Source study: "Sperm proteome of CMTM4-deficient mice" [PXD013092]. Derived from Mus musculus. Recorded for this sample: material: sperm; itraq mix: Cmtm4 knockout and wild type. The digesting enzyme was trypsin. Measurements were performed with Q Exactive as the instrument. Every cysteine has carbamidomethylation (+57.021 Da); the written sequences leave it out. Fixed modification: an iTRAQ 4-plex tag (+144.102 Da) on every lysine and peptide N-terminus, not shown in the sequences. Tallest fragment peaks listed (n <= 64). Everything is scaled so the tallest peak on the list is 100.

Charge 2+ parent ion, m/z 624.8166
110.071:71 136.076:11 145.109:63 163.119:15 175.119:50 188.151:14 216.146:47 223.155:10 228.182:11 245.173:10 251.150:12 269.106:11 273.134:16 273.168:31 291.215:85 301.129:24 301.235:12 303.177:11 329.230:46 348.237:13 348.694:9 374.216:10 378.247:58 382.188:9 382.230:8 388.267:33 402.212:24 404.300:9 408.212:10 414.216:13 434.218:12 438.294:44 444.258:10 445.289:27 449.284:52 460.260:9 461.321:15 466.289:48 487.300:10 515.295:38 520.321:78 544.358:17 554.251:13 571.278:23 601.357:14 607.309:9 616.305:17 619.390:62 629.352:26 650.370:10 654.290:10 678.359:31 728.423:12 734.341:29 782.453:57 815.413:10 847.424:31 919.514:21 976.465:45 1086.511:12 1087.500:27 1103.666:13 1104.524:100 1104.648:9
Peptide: QELYHMQR
Reliability: firm, 99%
Modified residues: only the fixed ones
Molecular formula: C51[13C]3H85N16[15N]O15S
From protein: Cilia- and flagella-associated protein 58 (Cfap58, B2RW38)
Taxon: Mus musculus
Order not fixed by the main ion series: none
Assignments:
ion	m/z
y1	175.12
y2	303.18
y3	434.22
y4	571.28
y5	734.34
y6	847.42
y7	976.47
b1	273.17
b2	402.21
b3	515.30
b4	678.36
b5	815.41
b5^2	408.21
y4-17	554.25
a1	245.17
a2	374.22
a3	487.30
p-17^2	616.31
int. LYH	414.22
imm(H)	110.07
imm(Y)	136.08
cleaved tag	145.11